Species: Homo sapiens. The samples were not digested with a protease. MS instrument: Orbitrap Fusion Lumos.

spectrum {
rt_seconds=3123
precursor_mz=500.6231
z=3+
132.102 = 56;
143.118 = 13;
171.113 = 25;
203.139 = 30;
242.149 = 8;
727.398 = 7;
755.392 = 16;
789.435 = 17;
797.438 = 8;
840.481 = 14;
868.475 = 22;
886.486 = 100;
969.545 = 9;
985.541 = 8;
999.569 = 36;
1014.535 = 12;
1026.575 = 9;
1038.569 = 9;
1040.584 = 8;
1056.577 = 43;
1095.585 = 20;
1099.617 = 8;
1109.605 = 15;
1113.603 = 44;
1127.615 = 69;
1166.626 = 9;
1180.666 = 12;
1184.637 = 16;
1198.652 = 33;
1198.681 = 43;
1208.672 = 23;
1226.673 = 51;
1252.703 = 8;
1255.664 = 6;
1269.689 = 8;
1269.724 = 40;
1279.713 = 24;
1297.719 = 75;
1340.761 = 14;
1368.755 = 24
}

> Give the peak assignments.
* 132.10 = y1
* 143.12 = a2
* 171.11 = b2
* 203.14 = y2
* 242.15 = b3
* 1026.58 = b10
* 1095.59 = b11-H2O
* 1113.60 = b11
* 1198.68 = a12
* 1208.67 = b12-H2O
* 1226.67 = b12
* 1269.72 = a13
* 1279.71 = b13-H2O
* 1297.72 = b13
* 1340.76 = a14
* 1368.76 = b14

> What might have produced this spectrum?
VAASKERNGLSLAAL 99%